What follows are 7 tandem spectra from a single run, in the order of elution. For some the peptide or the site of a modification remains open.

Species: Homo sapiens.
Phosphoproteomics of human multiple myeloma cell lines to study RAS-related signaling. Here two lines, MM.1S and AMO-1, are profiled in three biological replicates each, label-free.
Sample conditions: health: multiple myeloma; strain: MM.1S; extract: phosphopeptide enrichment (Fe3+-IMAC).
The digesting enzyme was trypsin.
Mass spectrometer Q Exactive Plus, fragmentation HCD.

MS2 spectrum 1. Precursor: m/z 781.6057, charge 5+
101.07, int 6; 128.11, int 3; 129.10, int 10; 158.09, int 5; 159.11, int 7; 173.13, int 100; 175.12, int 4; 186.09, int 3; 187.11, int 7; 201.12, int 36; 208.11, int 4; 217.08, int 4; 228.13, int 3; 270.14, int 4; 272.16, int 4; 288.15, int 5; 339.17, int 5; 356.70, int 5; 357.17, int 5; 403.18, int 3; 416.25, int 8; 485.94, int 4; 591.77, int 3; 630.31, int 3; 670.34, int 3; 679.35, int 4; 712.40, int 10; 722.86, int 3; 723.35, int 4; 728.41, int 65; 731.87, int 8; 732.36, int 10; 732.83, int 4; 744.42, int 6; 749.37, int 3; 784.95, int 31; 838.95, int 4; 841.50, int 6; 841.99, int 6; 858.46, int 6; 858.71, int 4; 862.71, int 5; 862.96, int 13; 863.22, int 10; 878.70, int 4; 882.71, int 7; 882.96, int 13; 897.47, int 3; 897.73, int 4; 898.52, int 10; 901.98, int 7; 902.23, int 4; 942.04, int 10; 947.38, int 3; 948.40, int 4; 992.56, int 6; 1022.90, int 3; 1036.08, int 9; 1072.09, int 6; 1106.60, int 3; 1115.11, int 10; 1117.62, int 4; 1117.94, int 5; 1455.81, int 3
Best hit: TVSSPPTS(+79.97)PRPGSAATVSASTSNIIPPRHQKPAGAPATK at M+2
Confidence in the match: low, 60%
Alternatives: TVSSPPTSPRPGS(+79.97)AATVSASTSNIIPPRHQKPAGAPATK at M+2 (very low, 15%); TVSS(+79.97)PPTSPRPGSAATVSASTSNIIPPRHQKPAGAPATK at M+2 (very low, 10%); TVSSPPTSPRPGSAAT(+79.97)VSASTSNIIPPRHQKPAGAPATK at M+2 (very low, 5%)
Explained peaks, assuming the first: imm. Q = 101.07; y1-H2O = 129.10; int(VS-CO) = 159.11; a2 = 173.13; int(VS) = 187.11; b2 = 201.12; int(NI) = 228.13; b3-H2O = 270.14; b3 = 288.15; y8++ = 356.70; b4-H2O = 357.17; y4 = 416.25; y14+++ = 485.94; b7 = 670.34; y8 = 712.40; y14++ = 728.41; int(PPRHQK) = 744.42; y15++ = 784.95; y16++ = 841.50; y17++ = 898.52; y18++ = 942.04; y19++ = 992.56; y20++ = 1036.08; y22-NH3++ = 1106.60; y22++ = 1115.11; y14 = 1455.81

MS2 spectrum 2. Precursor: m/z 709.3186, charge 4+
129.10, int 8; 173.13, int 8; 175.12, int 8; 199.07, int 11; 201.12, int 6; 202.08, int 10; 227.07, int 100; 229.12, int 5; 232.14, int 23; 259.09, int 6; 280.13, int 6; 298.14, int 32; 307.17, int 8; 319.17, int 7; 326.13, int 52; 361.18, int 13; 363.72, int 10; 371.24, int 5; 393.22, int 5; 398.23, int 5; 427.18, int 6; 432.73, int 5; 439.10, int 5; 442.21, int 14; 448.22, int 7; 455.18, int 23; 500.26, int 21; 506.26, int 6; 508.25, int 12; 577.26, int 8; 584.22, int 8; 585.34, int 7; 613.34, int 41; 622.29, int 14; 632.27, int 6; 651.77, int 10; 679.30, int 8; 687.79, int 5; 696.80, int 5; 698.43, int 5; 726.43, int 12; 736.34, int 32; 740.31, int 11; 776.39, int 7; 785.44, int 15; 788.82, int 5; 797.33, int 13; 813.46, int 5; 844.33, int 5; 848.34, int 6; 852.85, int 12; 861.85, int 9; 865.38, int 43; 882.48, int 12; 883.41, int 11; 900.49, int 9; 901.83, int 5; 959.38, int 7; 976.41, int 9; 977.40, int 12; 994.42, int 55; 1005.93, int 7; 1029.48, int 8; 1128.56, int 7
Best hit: RASQGLLSSIENSES(+79.97)DSSEAKEEGSR at M+1
Confidence in the match: low, 45%
Alternatives: RASQGLLSSIENSESDS(+79.97)SEAKEEGSR at M+1 (very low, 30%); RASQGLLSSIENSESDSS(+79.97)EAKEEGSR at M+1 (very low, 20%)
Explained peaks, assuming the first: y1 = 175.12; b6++ = 307.17; y3 = 319.17; b7++ = 363.72; b8-H2O++ = 398.23; y4 = 448.22; b5 = 500.26; y5 = 577.26; a6 = 585.34; b6 = 613.34; y12-H3PO4++ = 632.27; y13-H3PO4++ = 696.80; a7 = 698.43; b7 = 726.43; y14-H3PO4++ = 740.31; y7 = 776.39; y15-H3PO4++ = 797.33; b8 = 813.46; y16-H3PO4++ = 861.85; b9-H2O = 882.48; b9 = 900.49; y16-H2O++ = 901.83

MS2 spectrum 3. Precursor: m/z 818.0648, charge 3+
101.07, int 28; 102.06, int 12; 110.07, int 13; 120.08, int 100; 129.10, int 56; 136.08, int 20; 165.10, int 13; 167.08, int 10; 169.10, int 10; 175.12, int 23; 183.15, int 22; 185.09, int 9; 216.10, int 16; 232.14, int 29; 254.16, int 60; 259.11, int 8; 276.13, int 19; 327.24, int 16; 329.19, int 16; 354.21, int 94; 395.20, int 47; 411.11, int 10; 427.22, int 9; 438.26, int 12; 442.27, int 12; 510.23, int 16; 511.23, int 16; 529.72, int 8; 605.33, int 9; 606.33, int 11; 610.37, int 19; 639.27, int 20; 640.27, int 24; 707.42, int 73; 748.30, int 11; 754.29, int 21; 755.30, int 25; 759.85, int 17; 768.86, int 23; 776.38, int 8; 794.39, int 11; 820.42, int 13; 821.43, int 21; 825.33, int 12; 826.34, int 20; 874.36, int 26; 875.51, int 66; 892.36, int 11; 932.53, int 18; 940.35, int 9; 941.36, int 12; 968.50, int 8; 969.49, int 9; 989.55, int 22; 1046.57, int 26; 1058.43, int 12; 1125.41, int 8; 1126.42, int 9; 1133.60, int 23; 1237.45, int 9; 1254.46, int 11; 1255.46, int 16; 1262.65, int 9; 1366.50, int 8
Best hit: RPS(+79.97)QGAAGSPSLESGGGPAPPALGPR at M+1
Confidence in the match: high, 85%
Alternatives: RPSQGAAGS(+79.97)PSLESGGGPAPPALGPR at M+1 (very low, 15%)
Explained peaks, assuming the first: imm. Q = 101.07; imm. E = 102.06; y3++ = 165.10; int(SP-H2O) = 167.08; int(PA) = 169.10; y1 = 175.12; int(SP) = 185.09; int(AGS) = 216.10; b2 = 254.16; y3 = 329.19; y7++ = 354.21; int(PSLE) = 427.22; y9++ = 438.26; b11-H2O++ = 529.72; y6 = 610.37; y7 = 707.42; b9-H3PO4 = 794.39; b9-H2O = 874.36; y9 = 875.51; b9 = 892.36; y10 = 932.53; y11 = 989.55; y12 = 1046.57; b11-H2O = 1058.43; y13 = 1133.60; y14 = 1262.65

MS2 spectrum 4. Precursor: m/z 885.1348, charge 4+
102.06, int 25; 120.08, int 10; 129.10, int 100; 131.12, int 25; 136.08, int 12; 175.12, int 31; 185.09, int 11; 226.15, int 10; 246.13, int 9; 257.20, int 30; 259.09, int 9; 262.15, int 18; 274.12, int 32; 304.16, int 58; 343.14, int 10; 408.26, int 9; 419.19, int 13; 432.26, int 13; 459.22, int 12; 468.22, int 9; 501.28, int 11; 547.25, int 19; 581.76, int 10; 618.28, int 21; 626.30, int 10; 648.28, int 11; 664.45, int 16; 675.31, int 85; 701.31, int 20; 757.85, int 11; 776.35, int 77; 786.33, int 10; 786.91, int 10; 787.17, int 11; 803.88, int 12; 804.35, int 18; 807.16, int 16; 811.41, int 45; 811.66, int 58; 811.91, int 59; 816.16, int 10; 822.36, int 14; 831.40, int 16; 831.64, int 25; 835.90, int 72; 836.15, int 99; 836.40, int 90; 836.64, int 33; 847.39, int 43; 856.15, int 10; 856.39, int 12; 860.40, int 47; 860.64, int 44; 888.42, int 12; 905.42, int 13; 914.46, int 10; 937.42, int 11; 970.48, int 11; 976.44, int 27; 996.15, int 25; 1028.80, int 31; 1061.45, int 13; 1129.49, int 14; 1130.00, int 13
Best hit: LC(+57.02)C(+57.02)TLSSLSSAAETGRDPLDS(+79.97)EEEATGAQDER at M+2
Confidence in the match: low, 40%
Alternatives: LC(+57.02)C(+57.02)TLSSLSSAAET(+79.97)GRDPLDSEEEATGAQDER at M+2 (very low, 15%); LC(+57.02)C(+57.02)TLSSLSS(+79.97)AAETGRDPLDSEEEATGAQDER at M+2 (very low, 10%); LC(+57.02)C(+57.02)TLSSLS(+79.97)SAAETGRDPLDSEEEATGAQDER at M+2 (very low, 10%)
Explained peaks, assuming the first: imm. E = 102.06; y1 = 175.12; a2 = 246.13; b2 = 274.12; y2 = 304.16; y3 = 419.19; y4 = 547.25; y5 = 618.28; b5 = 648.28; y6 = 675.31; y7 = 776.35; b7-H2O = 804.35; y8 = 847.39; b17++ = 905.42; y9 = 976.44; y21-H3PO4++ = 1129.49

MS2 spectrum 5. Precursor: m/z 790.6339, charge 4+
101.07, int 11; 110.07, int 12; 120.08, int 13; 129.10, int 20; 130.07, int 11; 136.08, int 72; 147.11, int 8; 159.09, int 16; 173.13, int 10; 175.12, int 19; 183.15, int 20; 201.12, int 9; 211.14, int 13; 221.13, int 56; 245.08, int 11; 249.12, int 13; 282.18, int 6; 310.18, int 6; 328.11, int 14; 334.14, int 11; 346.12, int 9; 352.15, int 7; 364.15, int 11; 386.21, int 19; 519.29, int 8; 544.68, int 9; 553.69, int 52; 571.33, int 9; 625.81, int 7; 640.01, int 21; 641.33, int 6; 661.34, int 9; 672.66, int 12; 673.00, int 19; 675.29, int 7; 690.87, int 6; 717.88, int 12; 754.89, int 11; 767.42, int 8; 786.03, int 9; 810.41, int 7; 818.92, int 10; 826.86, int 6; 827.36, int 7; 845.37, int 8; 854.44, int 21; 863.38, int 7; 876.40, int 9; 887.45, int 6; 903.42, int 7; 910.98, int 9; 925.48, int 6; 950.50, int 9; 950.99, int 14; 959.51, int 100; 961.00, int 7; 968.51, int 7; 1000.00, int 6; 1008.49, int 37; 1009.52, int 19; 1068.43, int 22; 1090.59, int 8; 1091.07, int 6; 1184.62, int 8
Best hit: TFDETVSTYVPLAQQVEDFHKRT(+79.97)PNR at M+1
Confidence in the match: very high, 99%
Explained peaks: imm. Q = 101.07; imm. H = 110.07; imm. F = 120.08; imm. Y = 136.08; int(TV-CO) = 173.13; y1 = 175.12; int(PL-CO) = 183.15; int(TV) = 201.12; int(PL) = 211.14; a2 = 221.13; int(DE) = 245.08; b2 = 249.12; int(PLA) = 282.18; int(DET-H2O) = 328.11; int(STY-H2O) = 334.14; int(DET) = 346.12; int(STY) = 352.15; b3 = 364.15; y3 = 386.21; y8-H3PO4++ = 519.29; y10-H3PO4++ = 641.33; y16+++ = 672.66; y16+++ 13C = 673.00; b6-H2O = 675.29; y12-H3PO4++ = 754.89; y13-H3PO4++ = 818.92; y14-H3PO4++ = 854.44; b8-H2O = 863.38; y14++ = 903.42; y15-H3PO4++ = 910.98; y16-H3PO4++ = 959.51; y16++ = 1008.49; y20-H3PO4++ = 1184.62

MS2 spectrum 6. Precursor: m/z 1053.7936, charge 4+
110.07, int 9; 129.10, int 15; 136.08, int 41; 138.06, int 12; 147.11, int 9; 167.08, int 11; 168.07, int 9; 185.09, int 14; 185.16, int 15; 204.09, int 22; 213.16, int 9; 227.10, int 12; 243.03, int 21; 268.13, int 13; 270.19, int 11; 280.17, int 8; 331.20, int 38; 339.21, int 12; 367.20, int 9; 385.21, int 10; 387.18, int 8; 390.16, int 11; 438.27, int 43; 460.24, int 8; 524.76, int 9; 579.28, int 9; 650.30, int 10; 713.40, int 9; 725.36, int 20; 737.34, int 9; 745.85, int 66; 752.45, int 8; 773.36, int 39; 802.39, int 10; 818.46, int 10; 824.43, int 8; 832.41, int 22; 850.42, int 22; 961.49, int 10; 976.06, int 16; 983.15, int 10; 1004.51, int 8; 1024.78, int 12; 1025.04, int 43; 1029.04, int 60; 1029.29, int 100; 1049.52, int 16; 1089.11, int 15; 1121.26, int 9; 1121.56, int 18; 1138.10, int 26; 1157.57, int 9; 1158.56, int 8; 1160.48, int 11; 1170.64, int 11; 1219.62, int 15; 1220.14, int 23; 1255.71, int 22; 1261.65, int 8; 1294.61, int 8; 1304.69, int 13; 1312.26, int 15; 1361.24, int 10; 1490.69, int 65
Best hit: RLS(+79.97)NVSLPGPGLSVPRPLQPEYVALPSEESHVHQEPSK at M+1
Confidence in the match: very high, 98%
Explained peaks: imm. H = 110.07; y1-H2O = 129.10; imm. Y = 136.08; y1 = 147.11; int(PS-H2O) = 167.08; int(PS) = 185.09; int(PE) = 227.10; b2 = 270.19; y3 = 331.20; b3-H3PO4 = 339.21; int(PEY) = 390.16; y4 = 460.24; y9++ = 524.76; b5 = 650.30; y6 = 725.36; b6 = 737.34; y13++ = 745.85; b7-H3PO4 = 752.45; y14++ = 802.39; y7 = 824.43; b7-H2O = 832.41; b7 = 850.42; y8 = 961.49; b19-H3PO4++ = 976.06; b19++ = 1025.04; parent-H3PO4++++ = 1029.04; parent-H3PO4++++ 13C = 1029.29; b21-H3PO4++ = 1089.11; b21++ = 1138.10; b11 = 1158.56; b22-H3PO4++ = 1170.64; b24-H3PO4++ = 1255.71; b24++ = 1304.69; b25++ = 1361.24; y13 = 1490.69

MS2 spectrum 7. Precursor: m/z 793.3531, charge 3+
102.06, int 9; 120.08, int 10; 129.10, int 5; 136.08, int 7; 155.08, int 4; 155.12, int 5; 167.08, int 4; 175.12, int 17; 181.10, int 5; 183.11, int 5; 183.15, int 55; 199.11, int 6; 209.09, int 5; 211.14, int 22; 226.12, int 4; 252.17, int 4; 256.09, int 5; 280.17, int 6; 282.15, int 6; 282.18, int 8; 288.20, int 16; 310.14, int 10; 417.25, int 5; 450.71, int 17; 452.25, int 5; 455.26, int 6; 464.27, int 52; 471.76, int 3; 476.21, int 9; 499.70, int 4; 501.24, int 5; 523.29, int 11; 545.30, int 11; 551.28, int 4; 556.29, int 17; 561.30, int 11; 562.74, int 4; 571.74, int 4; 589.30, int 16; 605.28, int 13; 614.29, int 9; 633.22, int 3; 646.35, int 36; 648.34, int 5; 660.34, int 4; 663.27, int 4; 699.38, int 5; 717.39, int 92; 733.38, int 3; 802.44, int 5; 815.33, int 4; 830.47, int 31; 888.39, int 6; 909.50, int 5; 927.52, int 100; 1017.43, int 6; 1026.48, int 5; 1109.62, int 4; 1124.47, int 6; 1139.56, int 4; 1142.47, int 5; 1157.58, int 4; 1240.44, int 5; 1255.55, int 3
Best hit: EPT(+79.97)PSIAS(+79.97)DIS(+79.97)LPIATQELR
Confidence in the match: very low, 35%
Alternatives: EPT(+79.97)PS(+79.97)IASDIS(+79.97)LPIATQELR (very low, 30%); EPTPS(+79.97)IAS(+79.97)DIS(+79.97)LPIATQELR (very low, 20%); EPT(+79.97)PS(+79.97)IAS(+79.97)DISLPIATQELR (very low, 10%)
Explained peaks, assuming the first: a1 = 102.06; y1 = 175.12; int(LP-CO) = 183.15; a2 = 199.11; b2-H2O = 209.09; int(LP) = 211.14; int(PIA) = 282.18; y2 = 288.20; b3-H3PO4 = 310.14; y3 = 417.25; y8-H2O++ = 455.26; y8++ = 464.27; y4 = 545.30; y5 = 646.35; y6-H2O = 699.38; y6 = 717.39; y7 = 830.47; y8 = 927.52; b11-H3PO4 = 1240.44